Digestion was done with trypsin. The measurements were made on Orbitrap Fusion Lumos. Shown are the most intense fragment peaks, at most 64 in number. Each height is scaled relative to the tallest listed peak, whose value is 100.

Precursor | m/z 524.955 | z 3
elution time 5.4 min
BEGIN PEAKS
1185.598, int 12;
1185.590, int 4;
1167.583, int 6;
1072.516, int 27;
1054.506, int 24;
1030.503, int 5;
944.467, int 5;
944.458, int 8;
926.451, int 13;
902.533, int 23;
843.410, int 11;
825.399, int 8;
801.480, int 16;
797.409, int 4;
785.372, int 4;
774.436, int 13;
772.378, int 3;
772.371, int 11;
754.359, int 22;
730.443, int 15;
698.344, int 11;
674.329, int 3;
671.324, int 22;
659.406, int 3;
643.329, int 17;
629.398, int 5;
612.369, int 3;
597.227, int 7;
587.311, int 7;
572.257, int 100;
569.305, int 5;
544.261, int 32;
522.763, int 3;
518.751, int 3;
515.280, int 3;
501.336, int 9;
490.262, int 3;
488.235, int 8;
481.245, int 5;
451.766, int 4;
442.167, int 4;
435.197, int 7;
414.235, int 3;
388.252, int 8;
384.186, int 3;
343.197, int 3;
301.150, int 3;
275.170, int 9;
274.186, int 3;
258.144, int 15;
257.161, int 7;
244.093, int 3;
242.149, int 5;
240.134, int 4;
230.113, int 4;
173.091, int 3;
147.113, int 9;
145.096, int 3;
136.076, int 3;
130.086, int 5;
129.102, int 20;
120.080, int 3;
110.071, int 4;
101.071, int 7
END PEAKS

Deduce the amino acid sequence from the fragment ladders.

The uncharged mass of the precursor at m/z 524.955 (3+) is 1571.843 Da.

y series, reading in from the C-terminus, initial value water plus a proton (19.018):
y1 147.113: +128.095 = K
y2 275.170: +128.057 = Q
y3 388.252: +113.082 = L/I
y4 501.336: +113.084 = L/I
y5 629.398: +128.062 = Q
y6 730.443: +101.045 = T
y7 801.480: +71.037 = A
y8 902.533: +101.053 = T
Mass difference, last y ion to MH+: 670.32 = an unassigned stretch

The b series is read from the N-terminus and starts from a proton (1.007):
b 435.197: +434.190 = an unassigned stretch
b 572.257: +137.060 = H
b 671.324: +99.067 = V
b 772.371: +101.047 = T
b 843.410: +71.039 = A
b 944.458: +101.048 = T
b 1072.516: +128.058 = Q
b 1185.598: +113.082 = L/I
What remains between the final b ion and the whole peptide (MH+, less water)? 369.24 = an unassigned stretch

Partial sequence: <gap 434.190>HVTATQLLQK. Each L may be isoleucine.

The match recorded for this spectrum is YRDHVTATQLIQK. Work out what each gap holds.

YRD accounts for the 434.190 gap (calc. 434.191).
Total: 1571.842 Da calculated, 1571.843 Da from the precursor.

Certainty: very strong
Peaks accounted for:
147.113: y1+
275.170: y2+
388.252: y3+
501.336: y4+
629.398: y5+
730.443: y6+
801.480: y7+
902.533: y8+
451.766: y8++
435.197: b3+
572.257: b4+
671.324: b5+
772.371: b6+
843.410: b7+
944.458: b8+
1072.516: b9+
1185.598: b10+
129.102: y1-H2O+
130.086: y1-NH3+
257.161: y2-H2O+
258.144: y2-NH3+
612.369: y5-NH3+
754.359: b6-H2O+
825.399: b7-H2O+
926.451: b8-H2O+
1054.506: b9-H2O+
1167.583: b10-H2O+
544.261: a4+
643.329: a5+
145.096: internal TA-CO
173.091: internal TA
230.113: internal TQ
242.149: internal QL
301.150: internal ATQ
343.197: internal TQL
414.235: internal ATQL
101.071: Imm-Q
110.071: Imm-H
136.076: Imm-Y